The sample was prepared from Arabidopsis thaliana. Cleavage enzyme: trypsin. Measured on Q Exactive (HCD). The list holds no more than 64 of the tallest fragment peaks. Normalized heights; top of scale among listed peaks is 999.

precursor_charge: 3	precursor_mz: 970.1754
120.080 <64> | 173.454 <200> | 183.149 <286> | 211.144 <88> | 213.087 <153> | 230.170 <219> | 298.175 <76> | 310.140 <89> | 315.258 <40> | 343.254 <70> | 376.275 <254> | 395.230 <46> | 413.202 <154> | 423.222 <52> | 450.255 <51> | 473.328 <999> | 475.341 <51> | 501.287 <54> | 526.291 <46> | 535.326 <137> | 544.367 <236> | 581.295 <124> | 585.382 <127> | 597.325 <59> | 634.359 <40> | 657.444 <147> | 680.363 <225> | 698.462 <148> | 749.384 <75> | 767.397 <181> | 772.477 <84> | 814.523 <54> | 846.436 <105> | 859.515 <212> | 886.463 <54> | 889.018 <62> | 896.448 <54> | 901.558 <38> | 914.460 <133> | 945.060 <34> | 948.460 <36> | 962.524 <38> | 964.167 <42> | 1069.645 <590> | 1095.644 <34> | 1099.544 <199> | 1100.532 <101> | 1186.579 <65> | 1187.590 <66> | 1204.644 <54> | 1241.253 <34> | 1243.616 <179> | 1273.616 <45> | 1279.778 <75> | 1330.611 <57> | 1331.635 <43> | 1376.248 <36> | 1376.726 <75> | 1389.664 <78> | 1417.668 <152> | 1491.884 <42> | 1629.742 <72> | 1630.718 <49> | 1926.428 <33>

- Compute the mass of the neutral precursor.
  By the relation M = (m/z − 1.00728) × 3, M is 2907.504 Da.

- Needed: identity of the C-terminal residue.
  K, that is, lysine.

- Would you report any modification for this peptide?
  Yes - a TMT 6/10/11-plex tag on the N-terminus and a TMT 6/10/11-plex tag on K24.

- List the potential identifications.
  (tmt)-GYMVSFGQSSGSPDPIPLSDLAPK(tmt) 99%

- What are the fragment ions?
  473.328 -> y2 | 1069.645 -> y8 | 183.149 -> internal PI-CO | 376.275 -> y1 | 544.367 -> y3 | 680.363 -> b4 | 230.170 -> whole tag | 859.515 -> y6 | 1099.544 -> b8 | 767.397 -> b5 | 413.202 -> internal PLSD | 213.087 -> internal PD | 1417.668 -> b12 | 657.444 -> y4 | 535.326 -> y8^2 | 914.460 -> b6 | 581.295 -> b3 | 310.140 -> internal PDP | 211.144 -> internal PI | 772.477 -> y5 | 1389.664 -> a12 | 298.175 -> internal PLS | 749.384 -> b5-H2O | 1279.778 -> y10 | 1629.742 -> b14 | 1187.590 -> b9 isotope | 1186.579 -> b9 | 120.080 -> Imm-F | 597.325 -> internal PLSDLA | 1330.611 -> b11 | 896.448 -> b6-H2O | 423.222 -> internal PDPI | 450.255 -> b2 | 526.291 -> internal PLSDL | 1273.616 -> b10 | 1491.884 -> y12 | 964.167 -> precursor-H2O^3